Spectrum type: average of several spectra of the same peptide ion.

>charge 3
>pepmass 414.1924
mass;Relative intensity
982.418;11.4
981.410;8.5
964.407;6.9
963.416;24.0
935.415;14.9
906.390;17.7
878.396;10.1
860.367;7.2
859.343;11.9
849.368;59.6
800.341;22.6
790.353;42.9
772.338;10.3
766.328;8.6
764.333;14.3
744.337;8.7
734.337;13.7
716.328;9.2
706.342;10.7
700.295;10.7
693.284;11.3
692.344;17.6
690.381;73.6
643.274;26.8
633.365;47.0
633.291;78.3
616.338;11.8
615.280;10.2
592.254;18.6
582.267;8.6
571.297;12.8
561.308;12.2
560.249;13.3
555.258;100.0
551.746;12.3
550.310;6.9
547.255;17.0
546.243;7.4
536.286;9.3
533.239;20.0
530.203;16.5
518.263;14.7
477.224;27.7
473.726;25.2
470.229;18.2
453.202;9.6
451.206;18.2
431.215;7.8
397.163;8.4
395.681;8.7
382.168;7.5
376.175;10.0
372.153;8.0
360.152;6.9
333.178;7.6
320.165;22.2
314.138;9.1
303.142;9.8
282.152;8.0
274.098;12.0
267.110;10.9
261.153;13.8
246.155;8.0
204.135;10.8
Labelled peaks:
- y2 +GK, 204.14
- y3 +G, 261.15
- y4 +D, 376.18
- y5 +T, 477.22
- y6 +D, 592.25
- y7 +T, 693.28
- y8 +P, 790.35
- y8²⁺, 395.68
- y9²⁺ +R, 473.73
- y10²⁺ +Y, 555.26
- b3 +MYR, 451.21
- b6 +PTD, 764.33
- y8-H2O, 772.34
- y10-H2O²⁺, 546.24
- a2, 267.11
- int. TDG, 274.10
- int. RPTD, 470.23
- int. YRPT, 518.26
- int. PTDTD, 530.20
Suggested sequence: MYRPTDTDGGK
Chance of being right: 99%
PTMs: none
Molecular formula: C51H81N15O19S
Calculated monoisotopic mass: 1239.5554 Da
Intensity explained: 34%
Backbone bonds with an ion: 9 of 10
Order not shown by the fragments: G10-K11

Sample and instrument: The sample derives from Zea mays. The experiment used CID for fragmentation.